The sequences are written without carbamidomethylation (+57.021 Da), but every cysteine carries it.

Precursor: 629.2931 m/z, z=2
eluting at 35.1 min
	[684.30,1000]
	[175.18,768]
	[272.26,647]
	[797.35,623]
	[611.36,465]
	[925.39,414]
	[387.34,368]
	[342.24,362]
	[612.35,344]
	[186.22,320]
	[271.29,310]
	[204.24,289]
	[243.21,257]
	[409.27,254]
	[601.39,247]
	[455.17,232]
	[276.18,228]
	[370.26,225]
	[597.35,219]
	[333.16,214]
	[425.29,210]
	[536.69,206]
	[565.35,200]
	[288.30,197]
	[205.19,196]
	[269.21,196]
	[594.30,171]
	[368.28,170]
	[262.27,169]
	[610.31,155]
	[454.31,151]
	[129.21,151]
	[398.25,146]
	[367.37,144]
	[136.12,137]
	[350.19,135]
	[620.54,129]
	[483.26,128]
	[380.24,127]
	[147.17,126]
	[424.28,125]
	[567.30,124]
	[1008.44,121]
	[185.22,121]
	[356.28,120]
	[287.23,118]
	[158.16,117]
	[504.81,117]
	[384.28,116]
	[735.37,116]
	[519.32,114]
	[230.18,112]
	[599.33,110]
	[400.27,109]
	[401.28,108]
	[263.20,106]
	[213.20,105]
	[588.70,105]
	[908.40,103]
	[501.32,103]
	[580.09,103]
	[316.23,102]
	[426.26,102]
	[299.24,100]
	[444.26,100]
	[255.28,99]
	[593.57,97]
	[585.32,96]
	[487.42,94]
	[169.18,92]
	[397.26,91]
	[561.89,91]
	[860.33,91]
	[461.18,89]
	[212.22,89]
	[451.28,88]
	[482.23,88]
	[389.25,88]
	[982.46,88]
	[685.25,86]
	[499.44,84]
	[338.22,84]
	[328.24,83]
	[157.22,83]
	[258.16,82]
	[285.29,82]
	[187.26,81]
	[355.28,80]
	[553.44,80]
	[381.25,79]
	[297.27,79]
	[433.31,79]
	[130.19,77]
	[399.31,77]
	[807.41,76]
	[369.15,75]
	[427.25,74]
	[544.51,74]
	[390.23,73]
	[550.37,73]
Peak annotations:
  684.30 y(5)
  175.18 y(1)
  272.26 y(2)
  797.35 y(6)
  925.39 y(7)
  186.22 b(2)
  409.27 y(3)
  333.16 b(3)
  610.31 y(4)-NH3
  620.54 precursor-H2O++
  158.16 a(2) or y(1)-NH3
  316.23 b(3)-NH3
  444.26 b(4)-NH3
  169.18 b(2)-NH3
  461.18 b(4)
  685.25 y(5) M+1
  157.22 y(1)-H2O
  433.31 a(4)
Potential peptides:
1) ANM[Oxidation]QLGW[Dioxidation]HPR	85%
Mods: oxidation on M3 and dioxidation on W7
Chemical formula: C53H80N18O16S
Precursor mass error: -0.3 ppm
Intensity explained: 31%
Bond coverage: 7 of 9
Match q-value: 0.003
Neutral mass: 1256.572 Da
Residues whose order the peaks leave open: A1-N2, G6-W7

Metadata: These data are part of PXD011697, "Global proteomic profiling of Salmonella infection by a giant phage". Sample source (organism): Salmonella phage SPN3US. Sample details: material: cells; medium: M9CA medium with glucose. Enzyme: trypsin. Mass spectrometer: Orbitrap Fusion Lumos. Low-resolution MS/MS; allow 0.5 m/z on fragment masses.